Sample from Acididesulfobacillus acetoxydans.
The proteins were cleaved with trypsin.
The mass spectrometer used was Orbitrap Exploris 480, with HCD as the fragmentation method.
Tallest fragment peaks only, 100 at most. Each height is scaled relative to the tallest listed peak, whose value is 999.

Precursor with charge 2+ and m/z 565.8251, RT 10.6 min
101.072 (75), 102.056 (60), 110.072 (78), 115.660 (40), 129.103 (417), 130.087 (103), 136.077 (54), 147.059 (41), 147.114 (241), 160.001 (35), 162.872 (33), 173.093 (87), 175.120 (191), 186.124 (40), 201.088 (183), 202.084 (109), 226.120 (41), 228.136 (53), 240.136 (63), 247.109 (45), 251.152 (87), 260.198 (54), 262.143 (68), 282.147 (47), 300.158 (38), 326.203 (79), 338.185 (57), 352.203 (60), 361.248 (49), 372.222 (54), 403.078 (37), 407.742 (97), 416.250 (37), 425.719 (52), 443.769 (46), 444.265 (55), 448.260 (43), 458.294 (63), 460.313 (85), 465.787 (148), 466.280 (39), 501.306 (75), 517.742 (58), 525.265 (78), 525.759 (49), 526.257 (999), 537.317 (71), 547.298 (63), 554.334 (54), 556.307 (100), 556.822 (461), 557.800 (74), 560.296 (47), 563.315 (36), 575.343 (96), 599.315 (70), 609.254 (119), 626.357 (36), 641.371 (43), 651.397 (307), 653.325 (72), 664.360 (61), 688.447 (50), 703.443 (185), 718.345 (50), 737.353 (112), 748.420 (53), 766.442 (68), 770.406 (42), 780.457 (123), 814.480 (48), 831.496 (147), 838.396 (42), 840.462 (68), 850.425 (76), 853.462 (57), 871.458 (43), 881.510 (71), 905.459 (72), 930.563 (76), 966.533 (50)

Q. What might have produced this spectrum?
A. EAVQKDVTIK - near certain

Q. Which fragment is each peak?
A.
m/z 101.072: Imm-Q
m/z 102.056: a1
m/z 129.103: y1-H2O
m/z 130.087: y1-NH3
m/z 147.114: y1
m/z 173.093: a2
m/z 201.088: b2
m/z 260.198: y2
m/z 282.147: b3-H2O
m/z 300.158: b3
m/z 361.248: y3
m/z 407.742: y7-NH3^2
m/z 416.250: y7^2
m/z 460.313: y4
m/z 465.787: y8^2
m/z 501.306: y9^2
m/z 556.307: b5
m/z 556.822: precursor-H2O^2
m/z 575.343: y5
m/z 653.325: b6-H2O
m/z 703.443: y6
m/z 770.406: b7
m/z 814.480: y7-NH3
m/z 831.496: y7
m/z 871.458: b8
m/z 930.563: y8
m/z 966.533: b9-H2O

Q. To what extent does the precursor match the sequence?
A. Compared with the calculated m/z (565.8244), the error amounts to +1.2 ppm.

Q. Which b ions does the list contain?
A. b2, b3, b5, b7 and b8.

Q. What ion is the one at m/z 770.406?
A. m/z: 770.406 | Ion: b7 | Description: the first 7 residues (EAVQKDV), charge 1+

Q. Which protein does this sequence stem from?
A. Glutaredoxin-related protein (DEACI_1336, A0A8S0W7Q1), residues 134 to 143.